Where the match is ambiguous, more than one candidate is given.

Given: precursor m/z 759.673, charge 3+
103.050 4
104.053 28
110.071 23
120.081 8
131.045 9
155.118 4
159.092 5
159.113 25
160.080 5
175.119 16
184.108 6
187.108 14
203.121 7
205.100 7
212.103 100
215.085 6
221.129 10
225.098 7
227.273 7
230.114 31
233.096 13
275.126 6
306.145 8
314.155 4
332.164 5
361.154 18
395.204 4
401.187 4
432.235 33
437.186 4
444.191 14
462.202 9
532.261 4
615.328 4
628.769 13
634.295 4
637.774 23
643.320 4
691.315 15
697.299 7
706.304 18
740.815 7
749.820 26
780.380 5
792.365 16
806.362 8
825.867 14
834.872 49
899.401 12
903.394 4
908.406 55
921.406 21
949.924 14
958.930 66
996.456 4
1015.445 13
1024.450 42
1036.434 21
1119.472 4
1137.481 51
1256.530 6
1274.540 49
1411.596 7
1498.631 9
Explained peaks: 175.119: y(1) +R, 432.235: y(3) +AW, 634.295: y(5) +SD, 691.315: y(6) +G, 792.365: y(7) +T, 921.406: y(8) +E, 1036.434: y(9) +D, 1137.481: y(10) +T, 1274.540: y(11) +H, 637.774: y(11) 2+, 1411.596: y(12) +H, 706.304: y(12) 2+, 1498.631: y(13) +S, 749.820: y(13) 2+, 806.362: y(14) 2+ +I, 834.872: y(15) 2+ +G, 908.406: y(16) 2+ +F, 958.930: y(17) 2+ +T, 1024.450: y(18) 2+ +M, 131.045: b(1) +(+43.01)-S, 230.114: b(2) +V, 361.154: b(3) +M, 462.202: b(4) +T, 903.394: y(8)-H2O, 1119.472: y(10)-H2O, 1256.530: y(11)-H2O, 628.769: y(11)-H2O 2+, 697.299: y(12)-H2O 2+, 740.815: y(13)-H2O 2+, 825.867: y(15)-H2O 2+, 899.401: y(16)-H2O 2+, 949.924: y(17)-H2O 2+, 1015.445: y(18)-H2O 2+, 212.103: b(2)-H2O, 444.191: b(4)-H2O, 103.050: a(1), 205.100: internal-MT-CO, 215.085: internal-MT-H2O, 225.098: internal-SH, 233.096: internal-MT, 275.126: internal-HH, 306.145: internal-TFG, 314.155: internal-VMT-H2O, 332.164: internal-VMT, 395.204: internal-GISH, 437.186: internal-MTFG, 104.053: M immonium, 110.071: H immonium, 120.081: F immonium, 159.092: W immonium
Leading candidate: (+43.01)-SVMTFGISHHTDETGSDAWR
P(correct): 90%
Not ruled out: none close
Modified residues: carbamylation on the N-terminus | Formula: C96H141N29O34S | Monoisotopic mass: 2275.9916 Da | Share of listed intensity explained: 90% | Bonds covered: 17 of 19 | Neutral mass: 2275.997 Da | Order not fixed by the main ion series: S16-D17, A18-W19

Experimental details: The peptides come from proteins digested with trypsin. MS/MS fragmentation: HCD.